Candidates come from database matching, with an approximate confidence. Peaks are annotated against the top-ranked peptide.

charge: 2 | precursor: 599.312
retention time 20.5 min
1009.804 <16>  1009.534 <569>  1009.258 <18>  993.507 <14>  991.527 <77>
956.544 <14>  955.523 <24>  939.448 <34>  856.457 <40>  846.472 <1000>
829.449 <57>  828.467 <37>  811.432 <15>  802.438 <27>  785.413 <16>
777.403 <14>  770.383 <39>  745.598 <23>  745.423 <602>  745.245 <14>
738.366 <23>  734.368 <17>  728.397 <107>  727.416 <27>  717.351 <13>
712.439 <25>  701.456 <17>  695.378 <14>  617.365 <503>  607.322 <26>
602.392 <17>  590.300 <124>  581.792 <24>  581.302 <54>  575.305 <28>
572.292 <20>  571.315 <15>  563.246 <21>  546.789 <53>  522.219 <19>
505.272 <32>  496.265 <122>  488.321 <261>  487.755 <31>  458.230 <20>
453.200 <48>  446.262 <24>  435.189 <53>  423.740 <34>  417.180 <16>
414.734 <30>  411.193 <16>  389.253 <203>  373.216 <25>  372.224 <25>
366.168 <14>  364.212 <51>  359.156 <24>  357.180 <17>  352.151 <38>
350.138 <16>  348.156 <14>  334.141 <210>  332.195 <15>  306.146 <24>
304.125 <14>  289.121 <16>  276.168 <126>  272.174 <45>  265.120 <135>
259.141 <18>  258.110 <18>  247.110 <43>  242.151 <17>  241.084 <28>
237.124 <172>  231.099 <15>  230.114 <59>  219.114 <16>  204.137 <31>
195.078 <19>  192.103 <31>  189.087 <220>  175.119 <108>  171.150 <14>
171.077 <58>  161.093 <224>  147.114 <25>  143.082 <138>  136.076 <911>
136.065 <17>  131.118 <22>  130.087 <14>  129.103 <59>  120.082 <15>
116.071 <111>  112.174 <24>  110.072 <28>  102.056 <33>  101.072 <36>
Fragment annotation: 175.119 -> y1 +R | 276.168 -> y2 +T | 389.253 -> y3 +L | 488.321 -> y4 +V | 617.365 -> y5 +E | 745.423 -> y6 +Q | 373.216 -> y6 2+ | 846.472 -> y7 +T | 423.740 -> y7 2+ | 1009.534 -> y8 +Y | 505.272 -> y8 2+ | 189.087 -> b2 +ST | 352.151 -> b3 +Y | 453.200 -> b4 +T | 259.141 -> y2-NH3 | 372.224 -> y3-NH3 | 727.416 -> y6-H2O | 728.397 -> y6-NH3 | 364.212 -> y6-H2O 2+ | 828.467 -> y7-H2O | 829.449 -> y7-NH3 | 414.734 -> y7-H2O 2+ | 991.527 -> y8-H2O | 496.265 -> y8-H2O 2+ | 546.789 -> y9-H2O 2+ | 171.077 -> b2-H2O | 334.141 -> b3-H2O | 435.189 -> b4-H2O | 563.246 -> b5-H2O | 161.093 -> a2 | 590.300 -> precursor-H2O 2+ | 230.114 -> int. TQ | 237.124 -> int. TY-CO | 247.110 -> int. TY-H2O | 258.110 -> int. QE | 265.120 -> int. TY | 348.156 -> int. TYT-H2O | 357.180 -> int. QEV | 359.156 -> int. TQE | 366.168 -> int. TYT | 458.230 -> int. TQEV | 522.219 -> int. YTQE | 101.072 -> Imm-Q | 102.056 -> Imm-E | 136.076 -> Imm-Y
Proposed sequence: STYTQEVLTR (very strong, 99%)
Modified residues: none | Monoisotopic mass: 1196.6037 Da | Matched intensity: 82%

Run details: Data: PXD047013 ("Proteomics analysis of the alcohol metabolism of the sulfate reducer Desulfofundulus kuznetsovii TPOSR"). Derived from Desulfofundulus sp. TPOSR. Recorded for this sample: strain: TPOSR (DSM 110707); genome: GCF_011393055.1; material: cells; treatment: lactate (20 mM) as electron donor; time: mid-exponential phase. Peptides were produced with trypsin as the protease. Instrument: Orbitrap Exploris 480 (fragmentation by HCD).